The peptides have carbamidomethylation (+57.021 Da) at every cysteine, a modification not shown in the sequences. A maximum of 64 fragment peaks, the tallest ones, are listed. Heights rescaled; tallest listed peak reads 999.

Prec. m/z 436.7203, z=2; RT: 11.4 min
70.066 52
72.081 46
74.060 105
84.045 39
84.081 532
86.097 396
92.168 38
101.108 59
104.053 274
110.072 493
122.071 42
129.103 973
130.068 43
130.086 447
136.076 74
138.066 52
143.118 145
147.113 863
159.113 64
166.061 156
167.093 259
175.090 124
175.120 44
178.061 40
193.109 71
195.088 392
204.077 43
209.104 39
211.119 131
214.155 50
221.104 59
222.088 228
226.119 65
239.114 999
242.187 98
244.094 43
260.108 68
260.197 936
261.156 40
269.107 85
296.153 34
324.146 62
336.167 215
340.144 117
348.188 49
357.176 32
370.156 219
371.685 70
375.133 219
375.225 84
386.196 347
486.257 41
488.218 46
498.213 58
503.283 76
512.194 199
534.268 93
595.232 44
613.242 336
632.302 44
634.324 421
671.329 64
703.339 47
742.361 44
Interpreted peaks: 74.060 -> a1, 84.045 -> immonium Q-NH3, 84.081 -> immonium K-NH3, 86.097 -> immonium L/I, 101.108 -> immonium K, 104.053 -> immonium M, 110.072 -> immonium H, 129.103 -> y1-H2O, 130.086 -> y1-NH3, 147.113 -> y1, 211.119 -> a2, 221.104 -> b2-H2O, 239.114 -> b2, 242.187 -> y2-H2O, 244.094 -> internal QD, 260.108 -> internal MQ, 260.197 -> y2, 269.107 -> internal HM, 357.176 -> internal QDL, 370.156 -> b3, 375.133 -> internal MQD, 375.225 -> y3, 386.196 -> y6++, 486.257 -> y4-NH3, 488.218 -> internal MQDL, 498.213 -> b4, 503.283 -> y4, 512.194 -> internal HMQD, 595.232 -> b5-H2O, 613.242 -> b5, 634.324 -> y5
Sequences that fit:
1. THMQDLK	99%
Mods: none | Formula: C36H61N11O12S | Explained intensity: 75% | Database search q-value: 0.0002 | Order taken from the database: none
Probably co-isolated: MAHWSNK (2+, m/z 437.20): 261.156 -> y2, 340.144 -> b3, 348.188 -> y3, 534.268 -> y4, 671.329 -> y5, 742.361 -> y6

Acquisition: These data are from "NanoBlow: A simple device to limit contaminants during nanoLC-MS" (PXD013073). Source species: Mus musculus. Conditions of this sample: material: brain tryptic digest; dose: 500 ng peptide injected. The enzyme used for digestion was trypsin. Instrument: Q Exactive (fragmentation by HCD).